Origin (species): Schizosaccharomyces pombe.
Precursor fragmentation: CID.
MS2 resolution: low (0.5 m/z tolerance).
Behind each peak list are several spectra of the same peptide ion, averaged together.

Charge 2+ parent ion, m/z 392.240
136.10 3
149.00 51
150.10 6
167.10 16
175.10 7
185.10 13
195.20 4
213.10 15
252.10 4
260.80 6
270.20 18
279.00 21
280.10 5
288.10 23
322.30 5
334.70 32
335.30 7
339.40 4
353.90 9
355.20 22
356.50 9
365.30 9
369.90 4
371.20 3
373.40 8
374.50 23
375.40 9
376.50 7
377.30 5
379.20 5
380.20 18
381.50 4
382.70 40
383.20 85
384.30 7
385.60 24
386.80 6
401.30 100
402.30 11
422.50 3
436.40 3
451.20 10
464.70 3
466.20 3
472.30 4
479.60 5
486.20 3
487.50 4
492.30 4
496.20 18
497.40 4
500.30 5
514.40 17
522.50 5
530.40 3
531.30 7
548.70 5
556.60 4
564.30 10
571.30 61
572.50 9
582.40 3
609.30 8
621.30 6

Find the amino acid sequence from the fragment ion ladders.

Neutral mass 782.465 Da (precursor m/z 392.240, 2+).

From a start of water plus a proton (19.018), the y ions read from the C-terminal end:
y1 175.10: +156.08 = R
y2 288.10: +113.00 = L/I
y3 401.30: +113.20 = L/I
y4 514.40: +113.10 = L/I
y5 571.30: +56.90 = G
Spacing between the final y ion and MH+: 212.17 = a gap that could be D + P, or L/I + V

The b series goes from the N-terminus, and its starting value is a proton (1.007):
b2 213.10: +212.09 = a gap that could be D + P, or L/I + V
b? 496.20: +283.10 = a gap that could be P + W
b? 609.30: +113.10 = L/I
From the last b ion to the whole peptide (MH+, less water): 156.16 = R

From these steps alone: [212.09]GLLLR. Any L could be I.

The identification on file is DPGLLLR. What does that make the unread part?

212.09 Da is DP, whose residues add up to 212.080.
Its calculated mass is 782.465 Da, and the precursor gives 782.465.

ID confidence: confident
Peak labels: 175.10 = y1 | 288.10 = y2 | 401.30 = y3 | 514.40 = y4 | 571.30 = y5 | 334.70 = y6++ | 213.10 = b2 | 496.20 = b5 | 609.30 = b6 | 195.20 = b2-H2O | 252.10 = b3-H2O | 365.30 = b4-H2O | 185.10 = a2 | 270.20 = b3 or y2-H2O | 402.30 = y3 isotope